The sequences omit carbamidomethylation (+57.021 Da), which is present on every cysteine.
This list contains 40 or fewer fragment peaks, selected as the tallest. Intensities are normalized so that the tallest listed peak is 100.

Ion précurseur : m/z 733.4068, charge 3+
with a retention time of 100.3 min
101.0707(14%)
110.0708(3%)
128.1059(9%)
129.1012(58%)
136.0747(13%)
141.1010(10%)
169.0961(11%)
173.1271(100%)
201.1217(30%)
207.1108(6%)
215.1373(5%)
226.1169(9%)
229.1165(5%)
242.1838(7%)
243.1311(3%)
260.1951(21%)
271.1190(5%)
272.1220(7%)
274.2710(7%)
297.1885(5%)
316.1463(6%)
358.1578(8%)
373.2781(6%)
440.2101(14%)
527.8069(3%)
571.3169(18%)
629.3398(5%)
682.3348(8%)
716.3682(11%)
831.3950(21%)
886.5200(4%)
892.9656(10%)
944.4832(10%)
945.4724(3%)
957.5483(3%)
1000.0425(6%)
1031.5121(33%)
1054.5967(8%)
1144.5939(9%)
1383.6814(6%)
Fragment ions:
* 141.10 = internal PA-CO
* 169.10 = internal PA
* 173.13 = a2
* 201.12 = b2
* 215.14 = internal IE-CO
* 226.12 = internal PAG
* 229.12 = internal LD
* 242.18 = y2-H2O
* 243.13 = internal IE
* 260.20 = y2
* 272.12 = internal GVD
* 316.15 = b3
* 358.16 = internal DIE
* 373.28 = y3
* 440.21 = internal PAGVD
* 527.81 = y10²⁺
* 886.52 = y8
* 957.55 = y9
* 1031.51 = b9
* 1054.60 = y10
* 1144.59 = b10
Peptide candidates:
* TVDSLMRLDLPAGVDIEIKL | strong
Precursor mass error: -1.9 ppm
Intensity explained: 58%
Cleavages seen: 8 of 19
Order not shown by the fragments: T1-V2, S4-D9, G13-E17, K19-L20

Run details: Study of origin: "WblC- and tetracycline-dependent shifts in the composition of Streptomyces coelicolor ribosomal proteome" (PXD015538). Sample: Streptomyces coelicolor A3(2). Sample conditions: strain: A3(2); material: 70S ribosome fraction; genotype: wblC deletion mutant; treatment: tetracycline; dose: 0.25 µg/ml; time: 2 h. Protein digestion was performed with trypsin. These are HCD spectra acquired on Q Exactive.